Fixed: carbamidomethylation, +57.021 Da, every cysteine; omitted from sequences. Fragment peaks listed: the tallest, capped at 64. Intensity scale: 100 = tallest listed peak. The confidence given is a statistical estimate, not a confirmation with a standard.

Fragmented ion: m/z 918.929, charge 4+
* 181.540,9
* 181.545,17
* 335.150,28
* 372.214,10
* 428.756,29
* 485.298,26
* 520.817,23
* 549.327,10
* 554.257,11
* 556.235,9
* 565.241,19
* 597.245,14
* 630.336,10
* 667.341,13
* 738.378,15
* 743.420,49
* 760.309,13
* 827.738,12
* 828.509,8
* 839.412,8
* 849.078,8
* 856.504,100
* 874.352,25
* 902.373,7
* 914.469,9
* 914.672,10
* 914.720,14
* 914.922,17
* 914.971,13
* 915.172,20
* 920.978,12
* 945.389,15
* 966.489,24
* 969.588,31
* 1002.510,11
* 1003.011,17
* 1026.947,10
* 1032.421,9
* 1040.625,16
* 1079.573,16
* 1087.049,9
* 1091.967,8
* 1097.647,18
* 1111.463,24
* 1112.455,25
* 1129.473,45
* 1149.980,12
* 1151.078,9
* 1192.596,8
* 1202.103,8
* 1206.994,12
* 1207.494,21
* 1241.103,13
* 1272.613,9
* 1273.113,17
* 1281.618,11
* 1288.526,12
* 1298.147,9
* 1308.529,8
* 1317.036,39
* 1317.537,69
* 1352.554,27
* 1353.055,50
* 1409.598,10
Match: unidentified

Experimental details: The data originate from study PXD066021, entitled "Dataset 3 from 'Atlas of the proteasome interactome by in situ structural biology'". Organism of origin: Homo sapiens. Sample details: strain: HCT116; material: cells; genotype: RPN11 biotin-TEV tagged knock-in; treatment: in situ SDA UV crosslinking. The enzyme used for digestion was trypsin. The instrument in this experiment was Orbitrap Eclipse.